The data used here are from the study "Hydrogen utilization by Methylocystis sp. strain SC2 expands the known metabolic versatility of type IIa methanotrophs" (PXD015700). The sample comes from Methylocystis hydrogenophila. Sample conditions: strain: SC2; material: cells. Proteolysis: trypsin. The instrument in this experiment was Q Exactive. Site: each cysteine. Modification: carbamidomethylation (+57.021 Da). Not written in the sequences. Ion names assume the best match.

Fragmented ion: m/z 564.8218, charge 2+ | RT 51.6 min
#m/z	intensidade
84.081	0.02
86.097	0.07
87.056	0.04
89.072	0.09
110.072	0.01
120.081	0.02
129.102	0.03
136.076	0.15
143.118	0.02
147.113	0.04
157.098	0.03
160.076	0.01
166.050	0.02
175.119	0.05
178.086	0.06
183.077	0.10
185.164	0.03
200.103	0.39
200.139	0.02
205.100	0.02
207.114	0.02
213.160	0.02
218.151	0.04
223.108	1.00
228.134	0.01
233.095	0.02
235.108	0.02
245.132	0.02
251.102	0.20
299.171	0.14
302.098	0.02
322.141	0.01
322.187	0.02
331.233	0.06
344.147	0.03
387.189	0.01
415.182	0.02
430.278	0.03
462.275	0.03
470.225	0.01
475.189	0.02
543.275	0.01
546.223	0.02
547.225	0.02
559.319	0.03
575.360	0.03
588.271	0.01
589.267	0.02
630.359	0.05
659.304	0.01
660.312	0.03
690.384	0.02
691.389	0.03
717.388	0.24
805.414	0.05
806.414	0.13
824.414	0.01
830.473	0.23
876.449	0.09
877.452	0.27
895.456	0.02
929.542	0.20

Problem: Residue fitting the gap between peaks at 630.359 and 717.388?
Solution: Gap: 87.029 | Match: serine (S) | Residue mass: 87.032

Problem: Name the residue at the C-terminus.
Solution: R = arginine.

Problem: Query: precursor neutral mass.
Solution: The m/z less the proton mass (1.00728), all multiplied by 2, is 1127.629 Da.

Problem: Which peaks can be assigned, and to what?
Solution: {"b2": 200.103, "y7": 717.388, "y8": 830.473, "y9": 929.542, "b3": 299.171, "b2-NH3": 183.077, "Imm-L/I": 86.097, "y6": 630.359, "y1": 175.119, "y4": 430.278, "y5": 559.319, "b9-NH3": 824.414}

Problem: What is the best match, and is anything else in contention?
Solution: {"AQVLSAEAALR": "confident"}

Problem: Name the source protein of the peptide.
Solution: Efflux RND transporter periplasmic adaptor subunit (EHO51_05610, A0A3G8M5U4, Methylocystis rosea), residues 161 to 171; the same sequence is also encoded elsewhere (other genes: 1).

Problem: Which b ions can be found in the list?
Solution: b2 and b3.

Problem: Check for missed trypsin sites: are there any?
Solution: No.